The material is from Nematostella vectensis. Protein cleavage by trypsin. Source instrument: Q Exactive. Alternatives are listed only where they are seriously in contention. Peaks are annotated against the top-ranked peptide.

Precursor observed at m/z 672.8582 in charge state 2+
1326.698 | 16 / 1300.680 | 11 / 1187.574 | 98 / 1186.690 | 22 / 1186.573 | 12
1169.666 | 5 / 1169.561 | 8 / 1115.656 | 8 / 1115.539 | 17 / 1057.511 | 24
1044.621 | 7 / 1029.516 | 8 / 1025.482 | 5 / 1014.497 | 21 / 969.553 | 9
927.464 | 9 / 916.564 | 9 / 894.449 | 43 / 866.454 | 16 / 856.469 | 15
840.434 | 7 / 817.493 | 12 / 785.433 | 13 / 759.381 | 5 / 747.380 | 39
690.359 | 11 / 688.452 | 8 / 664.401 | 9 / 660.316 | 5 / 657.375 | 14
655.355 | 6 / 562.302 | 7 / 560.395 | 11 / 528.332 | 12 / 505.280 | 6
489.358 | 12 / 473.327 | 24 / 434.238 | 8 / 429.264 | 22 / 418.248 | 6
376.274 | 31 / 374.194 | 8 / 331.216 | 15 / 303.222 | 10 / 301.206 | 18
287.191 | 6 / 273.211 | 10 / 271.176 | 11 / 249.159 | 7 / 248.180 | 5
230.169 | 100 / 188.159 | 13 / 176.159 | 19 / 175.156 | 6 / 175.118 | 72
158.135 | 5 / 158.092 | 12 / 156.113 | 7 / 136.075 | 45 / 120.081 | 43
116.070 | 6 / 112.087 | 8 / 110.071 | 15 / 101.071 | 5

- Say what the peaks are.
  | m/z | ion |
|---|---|
| 175.118 | y1 +R |
| 655.355 | y5 |
| 840.434 | y7 +GQ |
| 927.464 | y8 +S |
| 1014.497 | y9 +S |
| 331.216 | b1 +[TMT6plex]-T |
| 418.248 | b2 +S |
| 505.280 | b3 +S |
| 562.302 | b4 +G |
| 690.359 | b5 +Q |
| 747.380 | b6 +G |
| 894.449 | b7 +F |
| 1057.511 | b8 +Y |
| 158.092 | y1-NH3 |
| 271.176 | y2-NH3 |
| 434.238 | y3-NH3 |
| 303.222 | a1 |
| 866.454 | a7 |
| 1029.516 | a8 |
| 101.071 | Q immonium |
| 112.087 | R-NH3 immonium |
| 120.081 | F immonium |
| 136.075 | Y immonium |
| 230.169 | tag ion |

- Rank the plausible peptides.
  [TMT6plex]-TSSGQGFYLR
ID confidence: very strong

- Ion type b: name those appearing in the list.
  b1, b2, b3, b4, b5, b6, b7 and b8.